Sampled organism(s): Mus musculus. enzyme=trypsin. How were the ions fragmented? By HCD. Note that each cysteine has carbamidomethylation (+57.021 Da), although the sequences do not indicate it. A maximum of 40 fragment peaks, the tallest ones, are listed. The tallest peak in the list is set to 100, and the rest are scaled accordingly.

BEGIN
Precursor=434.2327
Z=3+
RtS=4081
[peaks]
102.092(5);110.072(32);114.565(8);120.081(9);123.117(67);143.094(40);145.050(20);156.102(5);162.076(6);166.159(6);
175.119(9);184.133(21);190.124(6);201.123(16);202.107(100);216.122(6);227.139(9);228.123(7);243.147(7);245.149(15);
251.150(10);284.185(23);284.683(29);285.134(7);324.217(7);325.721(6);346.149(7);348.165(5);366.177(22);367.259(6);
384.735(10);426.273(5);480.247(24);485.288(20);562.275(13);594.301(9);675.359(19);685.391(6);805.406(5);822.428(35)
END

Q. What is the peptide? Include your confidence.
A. IDLHFLQQMR
Reliability: 99%
Alternatives: nothing close

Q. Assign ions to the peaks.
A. 175.119 is y1 +R | 562.275 is y4 +QQM | 675.359 is y5 +L | 822.428 is y6 +F | 480.247 is y7 2+ +H | 594.301 is y9 2+ +DL | 805.406 is y6-NH3 | 201.123 is a2 | 366.177 is int. DLH | 110.072 is imm H | 120.081 is imm F